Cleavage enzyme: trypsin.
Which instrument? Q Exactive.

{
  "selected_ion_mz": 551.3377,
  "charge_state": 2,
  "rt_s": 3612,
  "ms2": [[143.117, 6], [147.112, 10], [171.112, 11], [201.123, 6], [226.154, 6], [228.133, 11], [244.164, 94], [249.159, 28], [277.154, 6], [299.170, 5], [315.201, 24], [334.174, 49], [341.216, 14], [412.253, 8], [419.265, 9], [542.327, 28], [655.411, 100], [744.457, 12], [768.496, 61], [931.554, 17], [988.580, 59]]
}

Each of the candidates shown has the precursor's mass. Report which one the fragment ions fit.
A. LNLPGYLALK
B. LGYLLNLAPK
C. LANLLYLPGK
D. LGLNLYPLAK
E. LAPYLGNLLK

B.

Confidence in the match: 0.99
Labelled peaks:
mz,ion
655.411,y(6)
244.164,y(2)
768.496,y(7)
988.580,y(9)
334.174,b(3)
542.327,y(5)
249.159,YL-CO internal
315.201,y(3)
931.554,y(8)
341.216,LLN internal
228.133,LN internal
171.112,b(2)
147.112,y(1)
412.253,LNLA internal
277.154,YL internal
226.154,y(2)-H2O
143.117,a(2)
299.170,NLA internal